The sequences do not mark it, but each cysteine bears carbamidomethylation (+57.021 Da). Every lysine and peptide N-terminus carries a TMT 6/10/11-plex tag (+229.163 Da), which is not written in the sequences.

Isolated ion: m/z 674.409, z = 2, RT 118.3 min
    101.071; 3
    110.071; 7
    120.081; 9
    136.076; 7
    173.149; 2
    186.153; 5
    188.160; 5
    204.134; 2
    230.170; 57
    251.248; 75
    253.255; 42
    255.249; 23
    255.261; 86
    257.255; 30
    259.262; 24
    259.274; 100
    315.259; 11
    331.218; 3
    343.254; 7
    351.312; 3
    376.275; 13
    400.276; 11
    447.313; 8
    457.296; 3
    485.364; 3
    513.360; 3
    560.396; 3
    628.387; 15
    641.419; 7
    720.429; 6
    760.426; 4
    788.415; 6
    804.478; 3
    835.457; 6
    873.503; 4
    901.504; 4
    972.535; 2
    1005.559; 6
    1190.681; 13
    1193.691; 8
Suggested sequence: LGIDCLAK
How sure: 0.99
Modified residues: only the fixed ones
Chemical formula: C54[13C]8H108N12[15N]2O16S
Monoisotopic mass: 1346.7998 Da
Share of listed intensity explained: 27%
Backbone bonds with an ion: 7 of 7
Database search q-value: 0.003
Source protein: T-complex protein 1 subunit epsilon (MGAL_10B076912, A0A8B6BGH3)
Precursor neutral mass: 1346.803 Da
Residues whose order the peaks leave open: none
Fragment ions:
m/z 376.275: y1 +K
m/z 447.313: y2 +A
m/z 560.396: y3 +L
m/z 720.429: y4 +C
m/z 835.457: y5 +D
m/z 1005.559: y7 +GI
m/z 343.254: b1 +L
m/z 400.276: b2 +G
m/z 513.360: b3 +I
m/z 628.387: b4 +D
m/z 788.415: b5 +C
m/z 901.504: b6 +L
m/z 972.535: b7 +A
m/z 315.259: a1
m/z 485.364: a3
m/z 760.426: a5
m/z 873.503: a6
m/z 230.170: tag ion

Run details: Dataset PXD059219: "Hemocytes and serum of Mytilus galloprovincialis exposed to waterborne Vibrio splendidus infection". Taxonomy: Mytilus galloprovincialis. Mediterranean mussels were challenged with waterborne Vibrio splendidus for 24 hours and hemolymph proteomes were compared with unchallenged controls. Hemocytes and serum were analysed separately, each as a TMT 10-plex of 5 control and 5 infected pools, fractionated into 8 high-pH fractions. Protease: trypsin. The instrument in this experiment was LTQ Orbitrap Elite.